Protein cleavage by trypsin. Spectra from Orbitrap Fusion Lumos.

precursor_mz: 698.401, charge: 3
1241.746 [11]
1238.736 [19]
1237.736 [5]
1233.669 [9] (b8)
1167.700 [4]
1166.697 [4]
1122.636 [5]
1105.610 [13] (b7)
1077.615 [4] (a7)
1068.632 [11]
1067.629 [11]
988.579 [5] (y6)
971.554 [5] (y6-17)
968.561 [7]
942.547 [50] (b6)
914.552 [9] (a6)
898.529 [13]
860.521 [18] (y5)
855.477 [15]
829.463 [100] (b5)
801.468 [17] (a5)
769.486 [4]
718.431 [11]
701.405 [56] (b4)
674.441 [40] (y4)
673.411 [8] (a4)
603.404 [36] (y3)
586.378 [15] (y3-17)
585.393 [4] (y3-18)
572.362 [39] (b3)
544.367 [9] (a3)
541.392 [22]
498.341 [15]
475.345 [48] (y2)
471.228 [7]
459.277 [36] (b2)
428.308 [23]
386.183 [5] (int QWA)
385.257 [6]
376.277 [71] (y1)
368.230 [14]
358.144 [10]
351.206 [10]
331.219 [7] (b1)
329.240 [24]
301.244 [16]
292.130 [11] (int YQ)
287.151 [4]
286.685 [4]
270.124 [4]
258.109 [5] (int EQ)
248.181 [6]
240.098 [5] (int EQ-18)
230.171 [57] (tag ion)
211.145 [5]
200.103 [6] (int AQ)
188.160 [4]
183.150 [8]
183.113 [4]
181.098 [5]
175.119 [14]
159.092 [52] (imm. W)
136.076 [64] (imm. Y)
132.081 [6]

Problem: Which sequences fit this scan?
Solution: (tmt)-TQLEQLYQWAQVK(tmt), probability 0.99

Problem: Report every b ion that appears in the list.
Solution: b1, b2, b3, b4, b5, b6, b7 and b8.